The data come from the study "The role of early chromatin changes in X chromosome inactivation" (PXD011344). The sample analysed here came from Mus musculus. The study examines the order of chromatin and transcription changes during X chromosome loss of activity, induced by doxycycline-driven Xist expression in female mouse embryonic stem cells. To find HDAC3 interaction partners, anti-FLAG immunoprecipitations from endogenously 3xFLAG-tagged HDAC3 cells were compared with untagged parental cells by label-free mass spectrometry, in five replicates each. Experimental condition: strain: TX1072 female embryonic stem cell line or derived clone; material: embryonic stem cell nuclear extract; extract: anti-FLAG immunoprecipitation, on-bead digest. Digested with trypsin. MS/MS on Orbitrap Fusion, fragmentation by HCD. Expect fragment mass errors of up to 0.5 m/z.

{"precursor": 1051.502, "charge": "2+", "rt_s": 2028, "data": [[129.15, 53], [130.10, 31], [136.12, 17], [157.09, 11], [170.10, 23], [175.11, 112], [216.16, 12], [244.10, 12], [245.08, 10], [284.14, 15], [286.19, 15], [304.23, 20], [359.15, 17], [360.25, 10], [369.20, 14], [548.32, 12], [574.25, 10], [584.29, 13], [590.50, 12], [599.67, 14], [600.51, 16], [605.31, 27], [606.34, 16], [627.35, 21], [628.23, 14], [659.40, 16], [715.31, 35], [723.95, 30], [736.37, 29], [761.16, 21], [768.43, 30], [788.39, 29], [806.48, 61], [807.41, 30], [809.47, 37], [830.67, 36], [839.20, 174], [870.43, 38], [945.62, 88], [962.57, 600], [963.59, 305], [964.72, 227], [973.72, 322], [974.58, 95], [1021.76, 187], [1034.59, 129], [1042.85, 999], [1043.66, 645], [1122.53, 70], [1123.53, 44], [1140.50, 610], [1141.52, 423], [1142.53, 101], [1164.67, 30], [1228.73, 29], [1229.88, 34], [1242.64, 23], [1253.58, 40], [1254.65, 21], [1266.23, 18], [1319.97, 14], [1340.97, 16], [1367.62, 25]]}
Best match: YFDRINESDPEYLRER - 99%
Explained intensity: 57%
Backbone bonds with an ion: 8 of 15
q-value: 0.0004
Protein match: Gamma-adducin (Add3, Q9QYB5)
Position in protein: 24-39
Species: Mus musculus
Observed mass: 2100.989 Da
Order not fixed by the main ion series: Y1-D3, I5-N6, S8-D9, P10-E11, Y12-R14
Ions assigned: [(175.11, "y1"), (304.23, "y2"), (736.37, "y5"), (962.57, "y7"), (1164.67, "y9"), (761.16, "y12 2+"), (839.20, "y13 2+"), (809.47, "b6"), (1140.50, "b9"), (945.62, "y7-NH3"), (1122.53, "b9-H2O"), (1042.85, "precursor-H2O 2+"), (963.59, "y7 13C"), (1141.52, "b9 13C")]